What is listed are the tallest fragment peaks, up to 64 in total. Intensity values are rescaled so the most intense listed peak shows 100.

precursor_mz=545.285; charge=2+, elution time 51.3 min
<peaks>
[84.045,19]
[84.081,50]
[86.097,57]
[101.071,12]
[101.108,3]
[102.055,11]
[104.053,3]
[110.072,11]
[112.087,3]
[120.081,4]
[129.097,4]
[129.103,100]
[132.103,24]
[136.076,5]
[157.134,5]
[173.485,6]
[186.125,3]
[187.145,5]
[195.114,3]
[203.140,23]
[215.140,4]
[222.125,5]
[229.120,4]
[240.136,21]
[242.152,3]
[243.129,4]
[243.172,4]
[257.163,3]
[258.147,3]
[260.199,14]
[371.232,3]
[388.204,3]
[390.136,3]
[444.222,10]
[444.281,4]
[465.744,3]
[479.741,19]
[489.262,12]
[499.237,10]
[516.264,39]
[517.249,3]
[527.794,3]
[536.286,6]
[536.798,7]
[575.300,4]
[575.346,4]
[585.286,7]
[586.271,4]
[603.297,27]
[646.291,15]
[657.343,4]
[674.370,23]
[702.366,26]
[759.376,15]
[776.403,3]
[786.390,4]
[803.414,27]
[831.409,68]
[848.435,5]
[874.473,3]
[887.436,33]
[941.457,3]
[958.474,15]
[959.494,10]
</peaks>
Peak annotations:
y1 +L: 132.103
y2 +A: 203.140
y4 +LQ: 444.281
y6 +EE: 702.366
b2 +KQ: 257.163
b3 +M: 388.204
b4 +E: 517.249
b5 +E: 646.291
b6 +L: 759.376
b7 +Q: 887.436
b7 2+: 444.222
b8 +A: 958.474
b8 2+: 479.741
b2-NH3: 240.136
b4-H2O: 499.237
a1: 101.108
parent-H2O 2+: 536.286
int MEE: 390.136
Imm-E-H2O: 84.045
Imm-K-NH3: 84.081
Imm-L/I: 86.097
Imm-Q: 101.071
Imm-E: 102.055
Imm-M: 104.053
Potential peptides: {"KQMEELQAL": "firm"}
Modified residues: none
Formula: C46H80N12O16S
Protein: Small kinetochore-associated protein (KNSTRN, Q9Y448)
Taxon: Homo sapiens
Measured neutral mass: 1088.555 Da
Order taken from the database: K1-Q2

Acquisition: Organism of origin: Homo sapiens. There was no protease digestion in this experiment. Instrument = Orbitrap Fusion; fragmentation = HCD.